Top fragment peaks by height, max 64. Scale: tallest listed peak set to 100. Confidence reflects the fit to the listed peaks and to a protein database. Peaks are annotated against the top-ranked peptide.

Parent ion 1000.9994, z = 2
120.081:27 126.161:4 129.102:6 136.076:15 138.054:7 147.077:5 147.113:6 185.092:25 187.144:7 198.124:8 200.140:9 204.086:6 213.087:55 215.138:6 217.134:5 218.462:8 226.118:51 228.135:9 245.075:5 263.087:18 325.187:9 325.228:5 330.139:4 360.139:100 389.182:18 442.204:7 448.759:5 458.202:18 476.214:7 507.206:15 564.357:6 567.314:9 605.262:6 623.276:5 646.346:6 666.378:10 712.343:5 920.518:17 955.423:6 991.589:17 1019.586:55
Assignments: y2 +DE = 263.087 | y3 +P = 360.139 | y4 +F = 507.206 | b9 = 920.518 | b10 +V = 1019.586 | y2-H2O = 245.075 | a10 = 991.589 | int PD-CO = 185.092 | int PQ-CO = 198.124 | int LN-CO = 200.140 | int PD = 213.087 | int PQ = 226.118 | int LN = 228.135 | int PLN = 325.187 | int PQY = 389.182 | int PQYS = 476.214 | int PLNLE = 567.314 | int PLNLEV = 666.378 | imm F = 120.081 | imm Y = 136.076
Match: KGPAPLNLEVPQYSFPDE, probability 90%
Modifications: none; Monoisotopic mass: 1999.9891 Da; Observed mass: 1999.984 Da

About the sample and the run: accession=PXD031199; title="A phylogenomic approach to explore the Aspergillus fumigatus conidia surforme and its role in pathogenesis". Experimental condition: material: conidial surface peptides (trypsin shaving); medium: potato dextrose agar. Digestion of the proteins employed trypsin. Instrument for these spectra: Q Exactive HF.